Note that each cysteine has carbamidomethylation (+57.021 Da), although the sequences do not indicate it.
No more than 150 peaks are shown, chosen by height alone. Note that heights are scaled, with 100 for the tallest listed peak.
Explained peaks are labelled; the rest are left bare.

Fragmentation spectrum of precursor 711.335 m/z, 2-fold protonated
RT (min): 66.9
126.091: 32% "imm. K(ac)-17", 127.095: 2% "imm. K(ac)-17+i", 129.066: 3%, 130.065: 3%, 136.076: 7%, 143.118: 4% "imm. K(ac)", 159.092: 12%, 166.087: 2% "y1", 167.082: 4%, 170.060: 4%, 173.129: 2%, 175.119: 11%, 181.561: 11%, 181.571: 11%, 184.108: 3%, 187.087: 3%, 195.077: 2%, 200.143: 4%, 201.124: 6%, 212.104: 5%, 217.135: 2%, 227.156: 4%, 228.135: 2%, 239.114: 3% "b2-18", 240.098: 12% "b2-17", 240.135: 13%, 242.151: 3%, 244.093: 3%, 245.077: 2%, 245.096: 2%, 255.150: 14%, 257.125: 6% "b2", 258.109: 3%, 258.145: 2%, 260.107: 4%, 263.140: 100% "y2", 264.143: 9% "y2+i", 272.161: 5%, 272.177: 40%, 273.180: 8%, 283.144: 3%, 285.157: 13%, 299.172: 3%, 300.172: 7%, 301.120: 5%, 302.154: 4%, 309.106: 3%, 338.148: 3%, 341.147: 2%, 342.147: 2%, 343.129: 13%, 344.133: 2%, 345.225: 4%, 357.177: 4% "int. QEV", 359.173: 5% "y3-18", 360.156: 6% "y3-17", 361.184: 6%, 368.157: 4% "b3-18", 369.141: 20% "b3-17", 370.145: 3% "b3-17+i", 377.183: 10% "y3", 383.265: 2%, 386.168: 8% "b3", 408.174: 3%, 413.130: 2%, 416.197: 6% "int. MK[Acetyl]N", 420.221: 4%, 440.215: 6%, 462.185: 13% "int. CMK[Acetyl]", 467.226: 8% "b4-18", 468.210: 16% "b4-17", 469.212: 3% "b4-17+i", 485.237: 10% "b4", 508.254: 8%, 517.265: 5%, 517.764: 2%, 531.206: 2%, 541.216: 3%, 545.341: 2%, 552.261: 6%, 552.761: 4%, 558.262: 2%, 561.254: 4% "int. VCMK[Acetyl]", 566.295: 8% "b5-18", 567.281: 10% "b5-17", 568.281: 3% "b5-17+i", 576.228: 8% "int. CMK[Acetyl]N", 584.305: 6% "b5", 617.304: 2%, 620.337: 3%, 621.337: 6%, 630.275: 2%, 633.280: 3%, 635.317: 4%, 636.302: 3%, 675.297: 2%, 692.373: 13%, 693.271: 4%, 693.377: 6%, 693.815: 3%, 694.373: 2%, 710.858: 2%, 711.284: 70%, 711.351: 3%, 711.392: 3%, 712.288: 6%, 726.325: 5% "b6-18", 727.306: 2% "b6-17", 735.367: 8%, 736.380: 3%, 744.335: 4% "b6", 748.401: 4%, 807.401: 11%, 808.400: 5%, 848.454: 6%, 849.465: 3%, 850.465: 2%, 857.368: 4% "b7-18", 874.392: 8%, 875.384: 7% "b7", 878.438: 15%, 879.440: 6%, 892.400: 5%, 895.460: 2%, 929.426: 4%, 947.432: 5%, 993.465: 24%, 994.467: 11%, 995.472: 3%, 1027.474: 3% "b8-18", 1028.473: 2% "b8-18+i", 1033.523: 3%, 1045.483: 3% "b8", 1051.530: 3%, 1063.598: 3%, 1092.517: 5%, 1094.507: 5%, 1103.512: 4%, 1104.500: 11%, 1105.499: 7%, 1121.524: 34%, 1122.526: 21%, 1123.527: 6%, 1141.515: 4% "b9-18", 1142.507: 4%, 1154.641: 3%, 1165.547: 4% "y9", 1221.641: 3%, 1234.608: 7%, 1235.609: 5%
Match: QQEVVCMK[Acetyl]NPF
Match probability: 99%
PTMs: acetylation on K8
Formula: C61H96N16O19S2
From protein: Dolichyl-phosphate-mannose--protein mannosyltransferase 2 (PMT2, P31382)
Taxon: Saccharomyces cerevisiae
Observed mass: 1420.655 Da
Residues whose order the peaks leave open: none

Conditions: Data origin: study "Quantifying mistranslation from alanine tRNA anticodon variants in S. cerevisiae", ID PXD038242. Organism(s): Saccharomyces cerevisiae. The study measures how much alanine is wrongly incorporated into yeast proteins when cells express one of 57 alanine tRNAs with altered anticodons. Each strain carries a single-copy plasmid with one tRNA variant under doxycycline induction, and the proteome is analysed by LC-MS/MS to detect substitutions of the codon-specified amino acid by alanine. Digest: trypsin. Instrument: Orbitrap Eclipse, HCD.